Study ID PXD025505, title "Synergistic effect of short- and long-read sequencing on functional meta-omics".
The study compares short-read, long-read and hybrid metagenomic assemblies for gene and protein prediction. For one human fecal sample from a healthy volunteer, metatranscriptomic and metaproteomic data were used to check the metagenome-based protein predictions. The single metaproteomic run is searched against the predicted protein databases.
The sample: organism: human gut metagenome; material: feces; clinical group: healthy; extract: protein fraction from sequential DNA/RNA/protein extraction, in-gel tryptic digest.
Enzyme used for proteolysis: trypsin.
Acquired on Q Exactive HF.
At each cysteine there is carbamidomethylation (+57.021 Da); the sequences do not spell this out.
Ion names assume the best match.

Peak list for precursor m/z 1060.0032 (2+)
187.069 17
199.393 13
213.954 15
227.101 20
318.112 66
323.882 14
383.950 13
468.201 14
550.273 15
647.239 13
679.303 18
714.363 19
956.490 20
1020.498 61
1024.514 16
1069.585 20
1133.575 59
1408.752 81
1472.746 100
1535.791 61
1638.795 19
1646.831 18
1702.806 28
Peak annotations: 550.273 is y4+; 679.303 is y5+; 1020.498 is y8+; 1133.575 is y9+; 1472.746 is y12+; 1702.806 is y14+; 187.069 is b2+; 318.112 is b3+; 647.239 is b6+; 1069.585 is y9-CH4SO+; 1408.752 is y12-CH4SO+; 227.101 is int(PE)
Peptide: ADMVDDPELLELVEM(+15.99)EVR
Assignment confidence: tentative
Competing matches: ADMVDDPELIELVEM(+15.99)EVR (tentative)
Measured neutral mass: 2117.992 Da